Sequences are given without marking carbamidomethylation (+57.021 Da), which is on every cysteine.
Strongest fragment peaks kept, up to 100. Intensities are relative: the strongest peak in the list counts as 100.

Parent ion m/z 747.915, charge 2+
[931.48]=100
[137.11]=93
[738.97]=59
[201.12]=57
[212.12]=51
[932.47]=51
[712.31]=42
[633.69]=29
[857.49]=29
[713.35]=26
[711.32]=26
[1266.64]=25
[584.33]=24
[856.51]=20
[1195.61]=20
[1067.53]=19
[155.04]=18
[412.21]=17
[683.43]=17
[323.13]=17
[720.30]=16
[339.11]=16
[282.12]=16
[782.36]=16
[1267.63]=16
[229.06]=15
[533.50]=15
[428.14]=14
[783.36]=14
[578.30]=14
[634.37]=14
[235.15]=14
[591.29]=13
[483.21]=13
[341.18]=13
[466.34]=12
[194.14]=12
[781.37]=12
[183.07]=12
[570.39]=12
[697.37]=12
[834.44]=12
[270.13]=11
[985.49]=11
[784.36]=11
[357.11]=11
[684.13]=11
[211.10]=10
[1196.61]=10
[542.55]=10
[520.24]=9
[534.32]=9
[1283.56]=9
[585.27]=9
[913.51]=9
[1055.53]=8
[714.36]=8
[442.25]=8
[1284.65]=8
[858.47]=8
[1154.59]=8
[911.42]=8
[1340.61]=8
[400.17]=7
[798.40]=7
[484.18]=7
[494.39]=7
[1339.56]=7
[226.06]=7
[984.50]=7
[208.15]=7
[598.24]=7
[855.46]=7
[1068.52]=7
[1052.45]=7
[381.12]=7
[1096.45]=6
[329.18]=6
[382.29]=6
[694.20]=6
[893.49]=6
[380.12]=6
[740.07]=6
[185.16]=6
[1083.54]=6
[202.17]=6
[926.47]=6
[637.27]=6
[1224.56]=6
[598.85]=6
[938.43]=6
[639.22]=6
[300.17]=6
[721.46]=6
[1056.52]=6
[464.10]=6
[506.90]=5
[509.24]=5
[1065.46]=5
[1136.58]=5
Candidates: {"EVAGAK(+8)PHITAAEGK(+8)": "99%"}
Modified residues: a heavy SILAC label on K6 and a heavy SILAC label on K15
Chemical formula: C52[13C]12H107N15[15N]4O21
Calculated monoisotopic mass: 1493.8173 Da
Intensity explained: 60%
Backbone bonds with an ion: 14 of 14
Protein match: MICOS complex subunit MIC60 (IMMT, Q16891)
Protein positions: 316-330
Taxon: Homo sapiens
Measured neutral mass: 1493.815 Da
Interpreted peaks:
* 155.04 = y1+ +K(+8)
* 212.12 = y2+ +G
* 341.18 = y3+ +E
* 412.21 = y4+ +A
* 483.21 = y5+ +A
* 584.33 = y6+ +T
* 697.37 = y7+ +I
* 834.44 = y8+ +H
* 931.48 = y9+ +P
* 466.34 = y9++
* 1067.53 = y10+ +K(+8)
* 1195.61 = y12+ +GA
* 1266.64 = y13+ +A
* 683.43 = y14++ +V
* 229.06 = b2+ +EV
* 300.17 = b3+ +A
* 357.11 = b4+ +G
* 428.14 = b5+ +A
* 798.40 = b8+ +K(+8)PH
* 911.42 = b9+ +I
* 1083.54 = b11+ +TA
* 1154.59 = b12+ +A
* 1283.56 = b13+ +E
* 1340.61 = b14+ +G
* 137.11 = y1-H2O+
* 194.14 = y2-H2O+
* 323.13 = y3-H2O+
* 211.10 = b2-H2O+
* 282.12 = b3-H2O+
* 339.11 = b4-H2O+
* 781.37 = b8-NH3+
* 893.49 = b9-H2O+
* 1065.46 = b11-H2O+
* 1136.58 = b12-H2O+
* 201.12 = a2+
* 329.18 = a4+
* 400.17 = a5+
* 984.50 = a10+
* 1055.53 = a11+
* 738.97 = precursor-H2O++
* 585.27 = y6+ M+1
* 932.47 = y9+ M+1
* 1068.52 = y10+ M+1
* 1196.61 = y12+ M+1
* 1267.63 = y13+ M+1
* 1284.65 = b13+ M+1

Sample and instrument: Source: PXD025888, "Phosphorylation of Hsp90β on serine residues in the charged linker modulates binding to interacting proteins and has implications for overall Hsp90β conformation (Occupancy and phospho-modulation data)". This sample is of Homo sapiens origin. Instrument: Orbitrap Fusion. MS2 resolution: low (0.5 m/z tolerance).